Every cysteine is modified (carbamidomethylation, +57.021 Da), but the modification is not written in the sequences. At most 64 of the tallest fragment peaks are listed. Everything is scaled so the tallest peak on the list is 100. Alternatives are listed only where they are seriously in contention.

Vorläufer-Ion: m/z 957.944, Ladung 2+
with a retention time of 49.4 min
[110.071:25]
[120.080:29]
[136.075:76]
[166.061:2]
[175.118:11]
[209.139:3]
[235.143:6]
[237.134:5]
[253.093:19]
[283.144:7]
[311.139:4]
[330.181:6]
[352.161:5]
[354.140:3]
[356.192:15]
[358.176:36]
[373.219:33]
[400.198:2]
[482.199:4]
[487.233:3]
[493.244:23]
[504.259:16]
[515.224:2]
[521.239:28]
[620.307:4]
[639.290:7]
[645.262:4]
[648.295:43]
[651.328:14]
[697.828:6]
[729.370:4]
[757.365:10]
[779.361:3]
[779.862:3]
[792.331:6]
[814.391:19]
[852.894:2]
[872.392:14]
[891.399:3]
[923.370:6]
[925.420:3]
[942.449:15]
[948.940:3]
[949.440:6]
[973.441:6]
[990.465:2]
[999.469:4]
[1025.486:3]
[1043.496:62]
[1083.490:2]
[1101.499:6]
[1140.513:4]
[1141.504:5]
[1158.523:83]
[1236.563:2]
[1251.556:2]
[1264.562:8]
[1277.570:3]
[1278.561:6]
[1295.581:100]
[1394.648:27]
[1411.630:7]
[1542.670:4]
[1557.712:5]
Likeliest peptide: [-18.0106]-EVFYVHDTQYFMPTR, 0.75
Measured neutral mass: 1913.873 Da
Assignments: 175.118 [y1], 373.219 [y3], 504.259 [y4], 651.328 [y5], 814.391 [y6], 942.449 [y7], 1043.496 [y8], 1158.523 [y9], 1295.581 [y10], 648.295 [y10^2], 1394.648 [y11], 697.828 [y11^2], 1557.712 [y12], 779.361 [y12^2], 852.894 [y13^2], 358.176 [b3], 521.239 [b4], 620.307 [b5], 757.365 [b6], 872.392 [b7], 973.441 [b8], 1101.499 [b9], 1264.562 [b10], 1411.630 [b11], 1542.670 [b12], 356.192 [y3-NH3], 925.420 [y7-NH3], 1025.486 [y8-H2O], 1140.513 [y9-H2O], 1141.504 [y9-NH3], 1277.570 [y10-H2O], 1278.561 [y10-NH3], 639.290 [y10-H2O^2], 1083.490 [b9-H2O], 330.181 [a3], 493.244 [a4], 729.370 [a6], 1236.563 [a10], 948.940 [precursor-H2O^2], 949.440 [precursor-NH3^2], 209.139 [int VH-CO], 237.134 [int VH], 253.093 [int HD], 283.144 [int FY-CO], 311.139 [int FY], 352.161 [int VHD], 354.140 [int HDT], 400.198 [int YVH], 482.199 [int HDTQ], 515.224 [int YVHD], 110.071 [immonium H], 120.080 [immonium F], 136.075 [immonium Y], 779.862 [y12^2 M+1]

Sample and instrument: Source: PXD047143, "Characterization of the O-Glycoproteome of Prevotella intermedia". Taxon: Prevotella intermedia ATCC 25611 = DSM 20706. Sample conditions: strain: ATCC 25611. Digestion protease: trypsin. What were the spectra measured on? Orbitrap Fusion Lumos.